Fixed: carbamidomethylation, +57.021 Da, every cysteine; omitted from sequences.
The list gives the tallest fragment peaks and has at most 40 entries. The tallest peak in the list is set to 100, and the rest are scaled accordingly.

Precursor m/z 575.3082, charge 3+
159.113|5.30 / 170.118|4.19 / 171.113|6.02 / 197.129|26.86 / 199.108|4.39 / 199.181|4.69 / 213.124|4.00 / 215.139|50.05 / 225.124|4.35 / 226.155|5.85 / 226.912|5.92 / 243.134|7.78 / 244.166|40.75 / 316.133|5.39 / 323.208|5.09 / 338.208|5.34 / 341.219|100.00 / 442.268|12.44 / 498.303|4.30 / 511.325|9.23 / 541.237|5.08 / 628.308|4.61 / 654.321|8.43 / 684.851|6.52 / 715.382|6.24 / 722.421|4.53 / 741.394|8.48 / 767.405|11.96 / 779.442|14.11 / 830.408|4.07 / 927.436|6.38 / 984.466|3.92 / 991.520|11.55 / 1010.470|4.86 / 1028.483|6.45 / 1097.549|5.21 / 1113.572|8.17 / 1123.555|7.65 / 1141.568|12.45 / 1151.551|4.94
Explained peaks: {"244.166": "y2 +PK", "341.219": "y3 +P", "171.113": "y3^2", "442.268": "y4 +T", "715.382": "y6 +CL", "830.408": "y7 +N[Deamidated]", "628.308": "y11^2", "684.851": "y12^2 +L", "741.394": "y13^2 +L", "243.134": "b2 +EI", "226.155": "y2-H2O", "323.208": "y3-H2O", "213.124": "y4-NH3^2", "225.124": "b2-H2O", "338.208": "b3-H2O", "722.421": "b6-H2O", "779.442": "b7-H2O", "991.520": "b9-H2O", "1151.551": "b10-H2O", "215.139": "a2", "199.108": "internal TP", "498.303": "internal LLRD"}
Peptide candidates:
1. EILLRDGPN[Deamidated]CLTPPK, confident
PTMs: deamidation on N9; Share of listed intensity explained: 69%; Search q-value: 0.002; Protein match: Sodium/potassium-transporting ATPase subunit alpha (A4LAB2); Precursor neutral mass: 1722.903 Da; Order taken from the database: E1-I2, R5-P8, C10-L11, P14-K15

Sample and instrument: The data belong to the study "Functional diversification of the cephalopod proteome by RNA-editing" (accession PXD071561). Species of origin: Doryteuthis pealeii. Cleavage enzyme: trypsin. Instrument and fragmentation method: Orbitrap Exploris 480, HCD.